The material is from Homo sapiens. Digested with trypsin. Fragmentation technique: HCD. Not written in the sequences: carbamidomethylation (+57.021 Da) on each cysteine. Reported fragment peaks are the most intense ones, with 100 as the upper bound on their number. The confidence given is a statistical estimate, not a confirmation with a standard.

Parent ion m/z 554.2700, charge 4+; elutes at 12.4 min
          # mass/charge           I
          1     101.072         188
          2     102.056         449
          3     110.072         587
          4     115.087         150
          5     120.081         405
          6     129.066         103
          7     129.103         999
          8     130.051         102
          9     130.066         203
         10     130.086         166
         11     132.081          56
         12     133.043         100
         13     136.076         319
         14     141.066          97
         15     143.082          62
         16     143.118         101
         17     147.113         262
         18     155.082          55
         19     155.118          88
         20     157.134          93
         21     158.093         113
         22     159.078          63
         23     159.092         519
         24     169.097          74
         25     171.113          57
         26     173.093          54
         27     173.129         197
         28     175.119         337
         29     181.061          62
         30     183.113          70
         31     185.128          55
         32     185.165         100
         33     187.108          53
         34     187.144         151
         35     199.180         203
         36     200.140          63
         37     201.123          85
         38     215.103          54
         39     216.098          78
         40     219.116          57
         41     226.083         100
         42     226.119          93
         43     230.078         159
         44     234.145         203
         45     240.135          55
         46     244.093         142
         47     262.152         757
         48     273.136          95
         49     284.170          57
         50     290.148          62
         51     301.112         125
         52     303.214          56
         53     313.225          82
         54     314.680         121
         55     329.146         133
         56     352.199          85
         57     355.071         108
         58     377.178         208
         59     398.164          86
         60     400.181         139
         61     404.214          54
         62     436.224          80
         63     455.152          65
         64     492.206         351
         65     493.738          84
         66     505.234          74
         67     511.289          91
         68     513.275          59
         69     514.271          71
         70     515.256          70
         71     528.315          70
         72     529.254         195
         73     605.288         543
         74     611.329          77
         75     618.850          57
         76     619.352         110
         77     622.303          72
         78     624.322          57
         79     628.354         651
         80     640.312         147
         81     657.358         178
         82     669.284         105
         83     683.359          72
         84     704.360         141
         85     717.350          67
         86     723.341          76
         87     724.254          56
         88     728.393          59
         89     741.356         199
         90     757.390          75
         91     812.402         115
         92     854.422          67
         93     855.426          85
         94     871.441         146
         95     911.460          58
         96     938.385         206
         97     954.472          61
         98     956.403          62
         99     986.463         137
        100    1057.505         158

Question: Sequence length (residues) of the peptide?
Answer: Residue count: 19.

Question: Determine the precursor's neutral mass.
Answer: In daltons, 2213.051, from (m/z − 1.00728) × 4.

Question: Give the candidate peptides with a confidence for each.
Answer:
  KALTNEAENWADNEPNNKR (0.99)

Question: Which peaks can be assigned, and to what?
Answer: y1 at 175.119, y2 at 303.214, y5 at 628.354, y5 2+ at 314.680, y6 at 757.390, y7 at 871.441, y7 2+ at 436.224, y8 at 986.463, y8 2+ at 493.738, y9 at 1057.505, y9 2+ at 529.254, y10 2+ at 622.303, b2 at 200.140, b3 at 313.225, b5 at 528.315, b6 at 657.358, b7 at 728.393, y1-NH3 at 158.093, y4-NH3 at 514.271, y5-NH3 at 611.329, y7-NH3 at 854.422, b2-NH3 at 183.113, b5-NH3 at 511.289, int ADN at 301.112, Imm-E at 102.056, Imm-W at 159.092